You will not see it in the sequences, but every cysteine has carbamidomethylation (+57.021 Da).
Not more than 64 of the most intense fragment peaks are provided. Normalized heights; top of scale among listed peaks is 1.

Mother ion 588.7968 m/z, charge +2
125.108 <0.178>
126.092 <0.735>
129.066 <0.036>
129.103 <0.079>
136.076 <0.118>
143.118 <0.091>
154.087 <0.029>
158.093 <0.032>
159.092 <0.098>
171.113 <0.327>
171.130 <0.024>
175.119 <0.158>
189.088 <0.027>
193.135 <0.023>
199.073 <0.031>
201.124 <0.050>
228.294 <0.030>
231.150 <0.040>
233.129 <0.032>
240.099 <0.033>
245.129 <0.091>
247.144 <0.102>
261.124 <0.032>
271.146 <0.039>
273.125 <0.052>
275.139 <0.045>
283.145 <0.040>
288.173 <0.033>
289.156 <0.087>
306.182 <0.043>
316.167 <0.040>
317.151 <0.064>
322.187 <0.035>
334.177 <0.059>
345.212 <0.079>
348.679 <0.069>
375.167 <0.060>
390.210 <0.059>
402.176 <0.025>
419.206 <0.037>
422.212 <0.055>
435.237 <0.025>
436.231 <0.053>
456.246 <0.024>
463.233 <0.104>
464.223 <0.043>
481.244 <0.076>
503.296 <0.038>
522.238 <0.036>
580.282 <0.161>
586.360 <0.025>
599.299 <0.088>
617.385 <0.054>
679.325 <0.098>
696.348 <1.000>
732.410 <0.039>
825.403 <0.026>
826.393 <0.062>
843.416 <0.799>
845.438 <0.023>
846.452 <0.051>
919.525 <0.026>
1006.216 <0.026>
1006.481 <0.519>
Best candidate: (ac)-KYFPYNFR
Chance of being right: 90%
Modified residues: acetylation on the N-terminus | Theoretical neutral mass: 1175.5764 Da | Mass error: +2.3 ppm | Intensity explained: 65% | Cleavages seen: 7 of 7 | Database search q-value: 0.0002
Fragment assignments:
125.108 <0.178> ?
126.092 <0.735> ?
129.066 <0.036> ?
129.103 <0.079> ?
136.076 <0.118> imm Y
143.118 <0.091> a1
154.087 <0.029> ?
158.093 <0.032> y1-NH3
159.092 <0.098> ?
171.113 <0.327> b1
171.130 <0.024> ?
175.119 <0.158> y1
189.088 <0.027> ?
193.135 <0.023> ?
199.073 <0.031> ?
201.124 <0.050> ?
228.294 <0.030> ?
231.150 <0.040> ?
233.129 <0.032> internal-PY-CO
240.099 <0.033> ?
245.129 <0.091> internal-FP
247.144 <0.102> ?
261.124 <0.032> internal-PY
271.146 <0.039> ?
273.125 <0.052> ?
275.139 <0.045> ?
283.145 <0.040> ?
288.173 <0.033> ?
289.156 <0.087> ?
306.182 <0.043> a2
316.167 <0.040> b2-H2O
317.151 <0.064> b2-NH3
322.187 <0.035> y2
334.177 <0.059> b2
345.212 <0.079> ?
348.679 <0.069> y5^2
375.167 <0.060> internal-PYN
390.210 <0.059> ?
402.176 <0.025> ?
419.206 <0.037> y3-NH3
422.212 <0.055> y6^2
435.237 <0.025> ?
436.231 <0.053> y3
456.246 <0.024> ?
463.233 <0.104> b3-H2O
464.223 <0.043> b3-NH3
481.244 <0.076> b3
503.296 <0.038> ?
522.238 <0.036> internal-FPYN
580.282 <0.161> p-NH3^2
586.360 <0.025> ?
599.299 <0.088> y4
617.385 <0.054> ?
679.325 <0.098> y5-NH3
696.348 <1.000> y5
732.410 <0.039> ?
825.403 <0.026> ?
826.393 <0.062> y6-NH3
843.416 <0.799> y6
845.438 <0.023> ?
846.452 <0.051> ?
919.525 <0.026> ?
1006.216 <0.026> ?
1006.481 <0.519> y7

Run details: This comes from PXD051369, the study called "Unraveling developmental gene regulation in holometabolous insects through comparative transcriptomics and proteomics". organism=Bombyx mori. Sample details: material: whole animal; time: pupa, day 3 post-pupation; stage: pupa. Proteins were proteolysed with trypsin. Instrument used: Orbitrap Exploris 480. Fragmentation used: HCD.